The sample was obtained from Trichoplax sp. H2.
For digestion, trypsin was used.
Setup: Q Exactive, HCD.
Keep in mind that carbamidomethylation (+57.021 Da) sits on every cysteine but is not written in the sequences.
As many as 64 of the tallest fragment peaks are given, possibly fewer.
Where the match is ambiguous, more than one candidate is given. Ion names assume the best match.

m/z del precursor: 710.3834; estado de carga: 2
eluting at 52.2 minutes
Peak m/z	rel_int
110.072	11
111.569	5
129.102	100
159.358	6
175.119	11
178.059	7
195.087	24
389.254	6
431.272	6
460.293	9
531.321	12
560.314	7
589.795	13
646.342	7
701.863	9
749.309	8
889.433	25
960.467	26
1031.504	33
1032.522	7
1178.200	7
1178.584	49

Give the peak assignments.
y1 at 175.119 | b3 at 389.254 | y3 at 431.272 | b4 at 460.293 | b5 at 531.321 | y4 at 560.314 | y10^2 at 589.795 | y11^2 at 646.342 | parent-NH3^2 at 701.863 | y7 at 889.433 | y8 at 960.467 | y9 at 1031.504 | y10 at 1178.584

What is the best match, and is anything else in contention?
KLFAAAEEEQKR 0.99

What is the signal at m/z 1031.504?
m/z 1031.504 represents y9, namely the last 9 residues (AAAEEEQKR), charge 1+.

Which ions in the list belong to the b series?
b3, b4 and b5.